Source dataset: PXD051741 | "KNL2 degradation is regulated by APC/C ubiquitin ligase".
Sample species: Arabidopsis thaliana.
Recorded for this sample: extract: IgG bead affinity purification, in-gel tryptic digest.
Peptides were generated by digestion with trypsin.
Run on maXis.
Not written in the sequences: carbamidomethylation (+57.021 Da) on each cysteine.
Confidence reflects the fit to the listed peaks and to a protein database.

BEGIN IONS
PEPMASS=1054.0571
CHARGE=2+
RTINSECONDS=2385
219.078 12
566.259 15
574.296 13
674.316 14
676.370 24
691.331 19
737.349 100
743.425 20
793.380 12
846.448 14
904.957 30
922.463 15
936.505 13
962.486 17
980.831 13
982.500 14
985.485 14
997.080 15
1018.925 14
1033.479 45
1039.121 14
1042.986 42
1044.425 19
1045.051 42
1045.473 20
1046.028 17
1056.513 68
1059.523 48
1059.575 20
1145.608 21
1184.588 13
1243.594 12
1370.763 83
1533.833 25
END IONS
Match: PSLFEYPKPTTVATANTAAK
Match confidence: tentative, 60%
Neutral mass: 2106.100 Da
What each peak is: 574.296 b5, 676.370 y7, 737.349 b6, 962.486 b8, 1045.051 precursor-H2O++, 1145.608 y12, 1370.763 y14, 1533.833 y15